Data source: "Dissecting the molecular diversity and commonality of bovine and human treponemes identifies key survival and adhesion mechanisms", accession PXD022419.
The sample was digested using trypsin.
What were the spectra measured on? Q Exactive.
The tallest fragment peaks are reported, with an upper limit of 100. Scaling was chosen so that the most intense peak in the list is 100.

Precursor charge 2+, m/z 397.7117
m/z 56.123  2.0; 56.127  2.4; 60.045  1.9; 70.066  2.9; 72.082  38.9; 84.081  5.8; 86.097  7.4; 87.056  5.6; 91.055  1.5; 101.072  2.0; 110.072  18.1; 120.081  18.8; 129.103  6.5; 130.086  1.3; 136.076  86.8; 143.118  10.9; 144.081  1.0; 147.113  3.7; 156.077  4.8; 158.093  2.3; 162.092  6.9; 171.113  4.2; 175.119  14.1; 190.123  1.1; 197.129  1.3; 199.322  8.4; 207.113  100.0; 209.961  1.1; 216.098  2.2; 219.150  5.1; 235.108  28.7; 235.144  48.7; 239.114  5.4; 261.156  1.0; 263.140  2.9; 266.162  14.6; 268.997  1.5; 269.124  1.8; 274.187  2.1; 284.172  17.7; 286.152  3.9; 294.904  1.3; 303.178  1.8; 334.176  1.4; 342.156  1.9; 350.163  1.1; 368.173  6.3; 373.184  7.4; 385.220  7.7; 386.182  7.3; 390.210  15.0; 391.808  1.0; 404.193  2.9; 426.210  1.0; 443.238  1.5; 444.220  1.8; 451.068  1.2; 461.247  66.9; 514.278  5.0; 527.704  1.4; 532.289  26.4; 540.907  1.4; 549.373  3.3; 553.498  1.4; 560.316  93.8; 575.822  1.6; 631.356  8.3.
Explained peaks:
| m/z | ion |
|---|---|
| 175.119 | y(1) |
| 303.178 | y(2) |
| 390.210 | y(3) |
| 461.247 | y(4) |
| 560.316 | y(5) |
| 235.108 | b(2) |
| 334.176 | b(3) |
| 158.093 | y(1)-17 |
| 286.152 | y(2)-17 |
| 373.184 | y(3)-17 |
| 443.238 | y(4)-18 |
| 444.220 | y(4)-17 |
| 60.045 | a(1) |
| 207.113 | a(2) |
| 143.118 | internal-VA-28 |
| 171.113 | internal-VA |
| 216.098 | internal-SQ |
| 72.082 | imm. V |
| 101.072 | imm. Q |
| 120.081 | imm. F |
Ranked matches:
#1 SFVASQR, almost certain, 99%
Precursor mass error: +0.7 ppm; Matched intensity: 54%; From protein: Membrane protein insertase YidC (yidC, A0A0B7GU02); Position in protein: 411-417; Precursor neutral mass: 793.409 Da; Order not shown by the fragments: S1-F2